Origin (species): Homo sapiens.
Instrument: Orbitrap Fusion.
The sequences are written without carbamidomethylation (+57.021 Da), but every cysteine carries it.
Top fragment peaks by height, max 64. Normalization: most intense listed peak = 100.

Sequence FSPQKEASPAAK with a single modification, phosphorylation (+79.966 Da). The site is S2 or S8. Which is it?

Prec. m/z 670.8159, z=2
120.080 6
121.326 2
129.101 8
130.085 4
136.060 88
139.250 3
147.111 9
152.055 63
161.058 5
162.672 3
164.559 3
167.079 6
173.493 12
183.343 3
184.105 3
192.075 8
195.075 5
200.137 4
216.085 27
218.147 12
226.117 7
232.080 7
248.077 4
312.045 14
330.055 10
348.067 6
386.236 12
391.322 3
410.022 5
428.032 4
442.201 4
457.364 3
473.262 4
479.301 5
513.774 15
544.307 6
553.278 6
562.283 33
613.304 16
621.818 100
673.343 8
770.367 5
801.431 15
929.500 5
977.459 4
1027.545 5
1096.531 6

So it is S2: FS(+79.97)PQKEASPAAK. It is S2, and not S8, that fits y10++ at 513.774, y7 at 673.343 and y8 at 801.431.

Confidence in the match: confident, 99%
Explained peaks:
- immonium F, 120.08
- y1-H2O, 129.10
- y1-NH3, 130.09
- y1, 147.11
- y2-H2O, 200.14
- y2, 218.15
- y4, 386.24
- b4-H3PO4, 442.20
- y5, 473.26
- y10++, 513.77
- y6, 544.31
- precursor-H3PO4++, 621.82
- y7, 673.34
- b7-H3PO4, 770.37
- y8, 801.43
- y9, 929.50
- b11-H3PO4, 1096.53